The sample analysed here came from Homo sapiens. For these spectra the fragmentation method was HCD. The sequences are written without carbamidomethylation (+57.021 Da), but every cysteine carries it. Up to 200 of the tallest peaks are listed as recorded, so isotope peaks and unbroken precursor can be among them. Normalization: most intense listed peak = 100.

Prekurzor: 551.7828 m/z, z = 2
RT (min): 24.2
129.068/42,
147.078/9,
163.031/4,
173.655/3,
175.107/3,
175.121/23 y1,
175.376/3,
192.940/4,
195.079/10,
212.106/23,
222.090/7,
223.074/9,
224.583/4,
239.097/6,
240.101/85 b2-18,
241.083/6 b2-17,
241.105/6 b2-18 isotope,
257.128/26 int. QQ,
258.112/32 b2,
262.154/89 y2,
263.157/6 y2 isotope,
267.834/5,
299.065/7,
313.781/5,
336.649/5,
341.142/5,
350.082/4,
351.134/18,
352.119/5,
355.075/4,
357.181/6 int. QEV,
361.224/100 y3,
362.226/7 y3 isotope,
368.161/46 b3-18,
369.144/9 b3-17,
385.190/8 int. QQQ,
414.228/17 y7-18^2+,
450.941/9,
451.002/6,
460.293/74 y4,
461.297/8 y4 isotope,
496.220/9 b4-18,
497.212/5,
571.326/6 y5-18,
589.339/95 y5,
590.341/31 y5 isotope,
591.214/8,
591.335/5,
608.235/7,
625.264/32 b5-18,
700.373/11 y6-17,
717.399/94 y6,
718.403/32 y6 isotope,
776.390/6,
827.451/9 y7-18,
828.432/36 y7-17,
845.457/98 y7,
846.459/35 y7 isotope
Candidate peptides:
  EQQQEVVSR 0.99
Chemical formula: C44H75N15O18
Calculated monoisotopic mass: 1101.5415 Da
Share of listed intensity explained: 82%
Cleavages seen: 7 of 8
Protein: Drebrin-like protein (DBNL, Q9UJU6)
Position in protein: 238-246
Protein's organism: Homo sapiens